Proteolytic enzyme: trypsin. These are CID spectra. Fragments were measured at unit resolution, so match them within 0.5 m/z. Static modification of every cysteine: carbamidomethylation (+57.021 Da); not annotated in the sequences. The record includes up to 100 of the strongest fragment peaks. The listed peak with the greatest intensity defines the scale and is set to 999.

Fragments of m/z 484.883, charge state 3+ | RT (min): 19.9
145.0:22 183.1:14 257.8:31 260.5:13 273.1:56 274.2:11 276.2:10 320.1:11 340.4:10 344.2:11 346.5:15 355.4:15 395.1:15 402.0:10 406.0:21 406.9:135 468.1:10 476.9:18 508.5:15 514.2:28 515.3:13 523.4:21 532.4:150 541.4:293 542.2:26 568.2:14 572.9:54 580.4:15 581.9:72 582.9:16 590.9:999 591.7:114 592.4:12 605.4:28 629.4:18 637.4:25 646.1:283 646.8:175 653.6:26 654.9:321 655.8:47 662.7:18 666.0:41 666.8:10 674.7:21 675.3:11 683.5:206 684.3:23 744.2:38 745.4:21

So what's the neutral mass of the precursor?
(m/z − 1.00728) × 3 = 1451.627 Da.

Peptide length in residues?
Number of residues: 13.

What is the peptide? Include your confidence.
SGQVEAHDDTHEK [near certain, 99%]

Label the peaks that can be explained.
y10++ (590.9) | y11++ (654.9) | y9++ (541.4) | y11-H2O++ or y11-NH3++ (646.1) | y12++ (683.5) | y9-H2O++ (532.4) | b3 (273.1) | y6 (744.2) | y4 (514.2) | b2 (145.0) | y6 isotope (745.4)

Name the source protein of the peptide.
Phosphoenolpyruvate synthase (B9G79_03615, A0A1Z3N5G4, Bdellovibrio bacteriovorus), residues 633 to 645.

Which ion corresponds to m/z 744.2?
Assignment for m/z 744.2: y6, i.e. the last 6 residues (DDTHEK), charge 1+.